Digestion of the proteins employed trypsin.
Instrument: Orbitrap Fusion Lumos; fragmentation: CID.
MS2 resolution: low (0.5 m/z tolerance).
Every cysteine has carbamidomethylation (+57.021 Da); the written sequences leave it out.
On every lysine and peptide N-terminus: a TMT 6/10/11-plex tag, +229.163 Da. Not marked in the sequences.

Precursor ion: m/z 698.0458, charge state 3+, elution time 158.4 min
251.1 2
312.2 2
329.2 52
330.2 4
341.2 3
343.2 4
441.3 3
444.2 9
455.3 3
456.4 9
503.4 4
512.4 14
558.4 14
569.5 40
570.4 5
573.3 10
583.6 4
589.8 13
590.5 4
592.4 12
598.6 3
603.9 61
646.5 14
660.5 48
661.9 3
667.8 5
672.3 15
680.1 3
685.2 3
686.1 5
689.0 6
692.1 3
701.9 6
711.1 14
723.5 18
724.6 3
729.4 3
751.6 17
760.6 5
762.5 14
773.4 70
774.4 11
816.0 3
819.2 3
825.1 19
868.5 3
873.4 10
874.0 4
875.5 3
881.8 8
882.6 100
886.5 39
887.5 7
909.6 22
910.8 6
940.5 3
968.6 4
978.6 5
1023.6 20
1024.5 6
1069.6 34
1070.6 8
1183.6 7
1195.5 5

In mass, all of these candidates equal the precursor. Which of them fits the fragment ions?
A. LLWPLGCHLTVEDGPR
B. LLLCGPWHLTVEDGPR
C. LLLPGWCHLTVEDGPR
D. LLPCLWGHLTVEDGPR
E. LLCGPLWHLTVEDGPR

Option C, LLLPGWCHLTVEDGPR. Counting the matched b and y ions gives 23 for A, 23 for B, 26 for C, 20 for D and 21 for E.

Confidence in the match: 99%
Peak identities:
m/z 882.6: b13^2+
m/z 773.4: y7
m/z 603.9: b8^2+
m/z 329.2: y3
m/z 660.5: b9^2+
m/z 569.5: b3
m/z 886.5: y8
m/z 1069.6: b7
m/z 909.6: b6
m/z 1023.6: y9
m/z 825.1: b12^2+
m/z 723.5: b5
m/z 751.6: b11-H2O^2+
m/z 672.3: y6
m/z 512.4: y9^2+
m/z 762.5: y13^2+
m/z 711.1: b10^2+
m/z 592.4: y10^2+
m/z 774.4: y7 isotope
m/z 873.4: b13-H2O^2+
m/z 573.3: y5
m/z 444.2: y4
m/z 456.4: b2
m/z 1070.6: b7 isotope
m/z 1183.6: y10
m/z 887.5: y8 isotope
m/z 910.8: b6 isotope
m/z 701.9: b10-H2O^2+
m/z 1024.5: y9 isotope
m/z 570.4: b3 isotope
m/z 760.6: b11^2+
m/z 343.2: b1
m/z 875.5: y15^2+
m/z 724.6: b5 isotope
m/z 868.5: y8-H2O
m/z 816.0: b12-H2O^2+
m/z 312.2: y3-NH3